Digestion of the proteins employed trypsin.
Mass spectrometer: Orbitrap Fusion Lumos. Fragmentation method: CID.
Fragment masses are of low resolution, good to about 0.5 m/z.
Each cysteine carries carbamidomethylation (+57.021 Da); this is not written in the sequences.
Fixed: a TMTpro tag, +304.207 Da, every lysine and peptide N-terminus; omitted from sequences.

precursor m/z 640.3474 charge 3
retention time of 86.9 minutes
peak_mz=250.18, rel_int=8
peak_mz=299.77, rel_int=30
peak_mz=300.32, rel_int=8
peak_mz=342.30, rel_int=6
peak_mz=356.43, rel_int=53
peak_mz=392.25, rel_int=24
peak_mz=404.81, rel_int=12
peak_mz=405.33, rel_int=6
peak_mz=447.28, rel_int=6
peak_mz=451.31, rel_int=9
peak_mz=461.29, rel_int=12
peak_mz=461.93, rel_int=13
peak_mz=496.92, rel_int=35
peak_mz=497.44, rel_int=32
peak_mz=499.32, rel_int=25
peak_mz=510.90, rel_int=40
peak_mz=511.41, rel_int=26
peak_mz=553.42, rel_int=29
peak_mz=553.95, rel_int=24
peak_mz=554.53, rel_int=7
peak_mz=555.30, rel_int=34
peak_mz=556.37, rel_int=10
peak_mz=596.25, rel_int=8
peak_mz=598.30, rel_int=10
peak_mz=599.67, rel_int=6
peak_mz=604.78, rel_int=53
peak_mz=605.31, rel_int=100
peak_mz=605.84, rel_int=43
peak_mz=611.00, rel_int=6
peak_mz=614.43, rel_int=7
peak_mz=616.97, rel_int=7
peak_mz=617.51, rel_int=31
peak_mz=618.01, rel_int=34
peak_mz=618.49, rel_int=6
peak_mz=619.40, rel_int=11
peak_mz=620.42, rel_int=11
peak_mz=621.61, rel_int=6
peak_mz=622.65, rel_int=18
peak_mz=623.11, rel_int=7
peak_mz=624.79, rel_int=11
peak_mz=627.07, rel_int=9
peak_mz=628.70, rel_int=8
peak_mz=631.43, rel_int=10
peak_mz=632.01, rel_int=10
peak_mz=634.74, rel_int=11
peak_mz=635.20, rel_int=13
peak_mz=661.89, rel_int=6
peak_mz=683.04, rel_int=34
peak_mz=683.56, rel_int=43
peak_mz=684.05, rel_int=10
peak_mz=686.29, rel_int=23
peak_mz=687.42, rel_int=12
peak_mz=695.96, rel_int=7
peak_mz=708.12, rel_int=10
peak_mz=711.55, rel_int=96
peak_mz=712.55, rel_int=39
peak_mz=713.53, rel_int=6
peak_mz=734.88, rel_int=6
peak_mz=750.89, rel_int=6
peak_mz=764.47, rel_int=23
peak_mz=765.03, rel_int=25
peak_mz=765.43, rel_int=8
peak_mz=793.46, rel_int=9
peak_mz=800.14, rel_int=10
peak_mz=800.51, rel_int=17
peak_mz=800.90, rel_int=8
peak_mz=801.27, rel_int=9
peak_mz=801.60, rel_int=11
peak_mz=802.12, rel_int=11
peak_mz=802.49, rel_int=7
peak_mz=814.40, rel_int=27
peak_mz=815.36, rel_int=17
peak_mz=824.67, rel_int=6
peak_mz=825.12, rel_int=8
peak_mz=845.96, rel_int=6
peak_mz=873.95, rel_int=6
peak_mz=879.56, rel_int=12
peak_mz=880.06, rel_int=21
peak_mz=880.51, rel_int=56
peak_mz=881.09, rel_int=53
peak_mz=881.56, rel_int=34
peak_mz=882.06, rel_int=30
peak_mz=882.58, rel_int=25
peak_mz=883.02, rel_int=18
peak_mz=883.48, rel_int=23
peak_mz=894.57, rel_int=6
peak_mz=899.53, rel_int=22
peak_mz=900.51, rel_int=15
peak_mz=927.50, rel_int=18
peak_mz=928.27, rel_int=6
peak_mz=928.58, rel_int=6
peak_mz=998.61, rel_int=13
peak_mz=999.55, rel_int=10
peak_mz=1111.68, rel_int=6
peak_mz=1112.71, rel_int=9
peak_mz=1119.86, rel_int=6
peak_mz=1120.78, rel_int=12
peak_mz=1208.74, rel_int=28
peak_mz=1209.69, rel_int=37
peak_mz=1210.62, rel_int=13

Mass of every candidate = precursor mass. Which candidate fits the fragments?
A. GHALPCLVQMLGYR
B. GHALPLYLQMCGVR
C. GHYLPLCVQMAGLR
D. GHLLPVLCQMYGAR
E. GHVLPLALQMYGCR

E: GHVLPLALQMYGCR.

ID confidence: confident
Peak annotations: 392.25 = y3, 555.30 = y4, 686.29 = y5, 814.40 = y6, 927.50 = y7, 998.61 = y8, 1111.68 = y9, 1208.74 = y10, 604.78 = y10(2+), 499.32 = b2, 250.18 = b2(2+), 299.77 = b3(2+), 711.55 = b4, 356.43 = b4(2+), 404.81 = b5(2+), 461.29 = b6(2+), 496.92 = b7(2+), 553.42 = b8(2+), 617.51 = b9(2+), 683.04 = b10(2+), 764.47 = b11(2+), 634.74 = prec-H2O(3+), 687.42 = y5 isotope, 712.55 = b4 isotope, 815.36 = y6 isotope, 999.55 = y8 isotope